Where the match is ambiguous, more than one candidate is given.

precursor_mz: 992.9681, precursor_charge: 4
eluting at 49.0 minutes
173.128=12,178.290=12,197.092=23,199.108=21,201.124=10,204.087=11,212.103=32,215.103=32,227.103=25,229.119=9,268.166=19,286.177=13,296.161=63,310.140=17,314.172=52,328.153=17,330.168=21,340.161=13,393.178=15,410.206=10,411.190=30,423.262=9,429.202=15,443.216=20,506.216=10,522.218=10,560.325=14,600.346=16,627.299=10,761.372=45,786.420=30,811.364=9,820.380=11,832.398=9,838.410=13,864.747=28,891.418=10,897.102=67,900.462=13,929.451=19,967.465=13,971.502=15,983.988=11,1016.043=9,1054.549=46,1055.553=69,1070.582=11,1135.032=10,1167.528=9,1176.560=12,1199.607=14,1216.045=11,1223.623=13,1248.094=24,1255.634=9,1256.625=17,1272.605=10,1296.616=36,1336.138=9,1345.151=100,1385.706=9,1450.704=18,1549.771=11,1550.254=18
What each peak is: 1345.151 y23(2+), 897.102 y23(3+), 296.161 b3-18, 314.172 b3, 1296.616 y22(2+), 212.103 int. PN, 215.103 b2, 786.420 y6, 864.747 y22(3+), 227.103 int. EP, 1248.094 y21(2+), 197.092 b2-18, 330.168 int. TVE, 199.108 int. TP, 443.216 b4, 1450.704 y25(2+), 328.153 int. PET, 310.140 int. PET-18, 971.502 y8, 429.202 int. PETT, 1199.607 y10, 560.325 y4, 967.465 y25(3+), 900.462 y7, 286.177 a3, 173.128 int. TV-28, 1070.582 y9, 891.418 y15(2+), 201.124 int. TV, 410.206 int. PTPN, 627.299 int. PETTPT, 832.398 y21(3+), 1336.138 y23-18(2+), 423.262 y3, 229.119 int. VE
Peptide candidates: {"(ac)-ATVEPETTPTPNPPPTEEEKTESHQEVANPEHYIK": "90%"}
Mods: acetylation on the N-terminus
Elemental formula: C172H262N44O64
Calculated mass: 3967.8600 Da
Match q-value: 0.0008

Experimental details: Sampled organism(s): Zalophus californianus. Post-mortem CSF (100 µg protein) lysed in SDS/TEAB, reduced with DTT, alkylated with chloroacetamide, S-Trap trypsin digestion, C18 cleanup; nano-LC C18 65 min gradient on Orbitrap Fusion Lumos, positive mode, DDA with HCD. Proteins were cut into peptides with trypsin. Source instrument: Orbitrap Fusion Lumos.